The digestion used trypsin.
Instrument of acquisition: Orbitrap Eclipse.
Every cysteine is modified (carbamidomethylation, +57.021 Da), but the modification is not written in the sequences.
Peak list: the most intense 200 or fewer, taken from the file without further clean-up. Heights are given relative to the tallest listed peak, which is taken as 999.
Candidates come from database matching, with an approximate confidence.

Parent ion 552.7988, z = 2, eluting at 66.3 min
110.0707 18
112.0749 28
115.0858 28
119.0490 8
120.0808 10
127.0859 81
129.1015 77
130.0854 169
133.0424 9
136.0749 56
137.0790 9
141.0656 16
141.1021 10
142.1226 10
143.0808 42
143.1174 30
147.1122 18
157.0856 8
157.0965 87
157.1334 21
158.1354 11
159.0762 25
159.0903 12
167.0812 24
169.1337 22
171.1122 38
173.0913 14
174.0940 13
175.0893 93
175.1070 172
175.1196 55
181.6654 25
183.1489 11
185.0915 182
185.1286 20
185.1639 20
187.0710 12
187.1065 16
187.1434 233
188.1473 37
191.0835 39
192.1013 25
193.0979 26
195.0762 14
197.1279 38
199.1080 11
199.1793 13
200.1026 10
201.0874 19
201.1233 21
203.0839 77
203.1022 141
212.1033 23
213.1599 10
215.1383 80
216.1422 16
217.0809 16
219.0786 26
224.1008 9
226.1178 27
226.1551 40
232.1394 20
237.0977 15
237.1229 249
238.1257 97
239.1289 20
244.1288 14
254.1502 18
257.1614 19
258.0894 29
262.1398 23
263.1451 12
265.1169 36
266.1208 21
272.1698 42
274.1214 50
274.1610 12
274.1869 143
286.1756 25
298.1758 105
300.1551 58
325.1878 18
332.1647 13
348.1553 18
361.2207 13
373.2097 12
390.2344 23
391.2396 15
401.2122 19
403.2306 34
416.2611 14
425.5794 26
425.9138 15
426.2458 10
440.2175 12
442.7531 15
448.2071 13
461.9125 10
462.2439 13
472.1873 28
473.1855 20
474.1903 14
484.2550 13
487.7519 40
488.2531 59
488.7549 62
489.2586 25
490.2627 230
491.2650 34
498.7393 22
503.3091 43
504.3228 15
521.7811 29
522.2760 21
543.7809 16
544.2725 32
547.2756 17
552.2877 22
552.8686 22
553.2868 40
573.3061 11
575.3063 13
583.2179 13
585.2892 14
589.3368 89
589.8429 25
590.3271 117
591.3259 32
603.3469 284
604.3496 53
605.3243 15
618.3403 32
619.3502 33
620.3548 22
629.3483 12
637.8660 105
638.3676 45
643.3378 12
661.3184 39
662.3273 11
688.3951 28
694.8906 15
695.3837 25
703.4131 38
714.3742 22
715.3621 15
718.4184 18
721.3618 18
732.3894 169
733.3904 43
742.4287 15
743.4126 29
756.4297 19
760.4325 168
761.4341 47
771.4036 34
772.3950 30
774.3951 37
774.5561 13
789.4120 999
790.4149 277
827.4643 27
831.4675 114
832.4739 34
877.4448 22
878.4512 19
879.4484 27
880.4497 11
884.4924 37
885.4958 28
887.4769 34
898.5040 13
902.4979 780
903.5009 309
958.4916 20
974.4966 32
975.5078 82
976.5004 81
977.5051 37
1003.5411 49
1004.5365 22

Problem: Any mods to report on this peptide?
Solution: Nope.

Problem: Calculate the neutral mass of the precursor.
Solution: First m/z − 1.00728, then × 2: 1103.583 Da.

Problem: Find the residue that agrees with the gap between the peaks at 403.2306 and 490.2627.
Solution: The separation is 87.0321, consistent with serine (S) at residue mass 87.0320.

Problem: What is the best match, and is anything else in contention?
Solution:
  TTLGELSEVR (confidence 99%)

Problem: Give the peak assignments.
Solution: 789.4120: y7, 902.4979: y8, 903.5009: y8 isotope, 603.3469: y5, 790.4149: y7 isotope, 187.1434: internal TL-CO, 490.2627: y4, 185.0915: b2-H2O, 175.1070: a2, 732.3894: y6, 274.1869: y2, 203.1022: b2, 298.1758: b3-H2O, 215.1383: internal TL, 300.1551: internal LGE, 175.1196: y1, 604.3496: y5 isotope, 1003.5411: y9, 733.3904: y6 isotope, 171.1122: internal LG, 197.1279: internal TL-H2O, 188.1473: internal TL-CO isotope, 884.4924: y8-H2O, 491.2650: y4 isotope, 403.2306: y3, 771.4036: y7-H2O, 143.1174: internal LG-CO, 885.4958: y8-H2O isotope, 159.0762: internal GE-CO, 714.3742: y6-H2O, 1004.5365: y9 isotope, 201.1233: internal LS, 257.1614: y2-NH3, 216.1422: internal TL isotope, 217.0809: internal SE, 715.3621: y6-NH3, 373.2097: b4, 187.0710: internal GE

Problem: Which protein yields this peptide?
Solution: Mycolipanoate synthase (msl3, A0A089QRB9), residues 954 to 963.

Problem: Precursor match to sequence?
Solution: The error is +0.7 ppm, given a calculated m/z of 552.7984.

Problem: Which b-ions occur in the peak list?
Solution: b2 and b4.

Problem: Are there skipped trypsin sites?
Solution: No.